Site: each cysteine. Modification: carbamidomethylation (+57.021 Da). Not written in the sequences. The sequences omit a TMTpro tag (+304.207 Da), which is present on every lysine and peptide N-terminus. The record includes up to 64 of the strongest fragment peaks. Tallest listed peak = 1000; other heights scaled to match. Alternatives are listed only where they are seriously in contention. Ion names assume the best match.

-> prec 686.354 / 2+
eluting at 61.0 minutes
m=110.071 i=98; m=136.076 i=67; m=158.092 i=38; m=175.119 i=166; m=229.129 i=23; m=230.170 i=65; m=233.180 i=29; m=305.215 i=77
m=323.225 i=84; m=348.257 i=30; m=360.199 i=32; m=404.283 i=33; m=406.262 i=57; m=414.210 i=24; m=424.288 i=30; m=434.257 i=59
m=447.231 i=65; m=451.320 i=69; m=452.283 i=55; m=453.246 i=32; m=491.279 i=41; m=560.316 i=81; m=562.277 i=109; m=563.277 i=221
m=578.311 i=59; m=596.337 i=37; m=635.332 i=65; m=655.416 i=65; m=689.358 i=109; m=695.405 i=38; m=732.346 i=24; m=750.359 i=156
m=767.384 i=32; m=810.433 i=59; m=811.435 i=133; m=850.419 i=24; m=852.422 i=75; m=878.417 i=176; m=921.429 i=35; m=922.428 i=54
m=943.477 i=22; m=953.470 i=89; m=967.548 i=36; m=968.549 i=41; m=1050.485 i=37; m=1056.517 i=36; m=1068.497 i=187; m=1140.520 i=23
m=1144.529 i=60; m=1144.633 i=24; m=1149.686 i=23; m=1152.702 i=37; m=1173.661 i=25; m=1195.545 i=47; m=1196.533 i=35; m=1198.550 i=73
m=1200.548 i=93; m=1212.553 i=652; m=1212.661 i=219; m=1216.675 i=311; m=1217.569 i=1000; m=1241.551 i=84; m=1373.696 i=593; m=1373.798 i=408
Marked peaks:
* 158.092 = y1-NH3
* 175.119 = y1
* 229.129 = y2-NH3
* 305.215 = tag ion
* 414.210 = y4-NH3
* 424.288 = a1
* 452.283 = b1
* 562.277 = y5
* 596.337 = b3
* 695.405 = b4
* 810.433 = b5
Peptide call: FSGVDMNAAR, fairly high
Elemental formula: C52[13C]7H95N15[15N]2O18S; Calculated mass: 1370.6937 Da; Matched intensity: 10%; Bond coverage: 5 of 9; Neutral mass: 1370.693 Da

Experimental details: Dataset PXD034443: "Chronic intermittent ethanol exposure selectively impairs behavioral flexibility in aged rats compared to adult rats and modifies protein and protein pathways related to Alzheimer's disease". Organism of origin: Rattus norvegicus. Sample details: material: hippocampus; time: young adult (8 weeks old at start); tmt mix: ethanol gavage and water gavage rats; fraction: 4. Cleaved with trypsin. Measured on Q Exactive HF.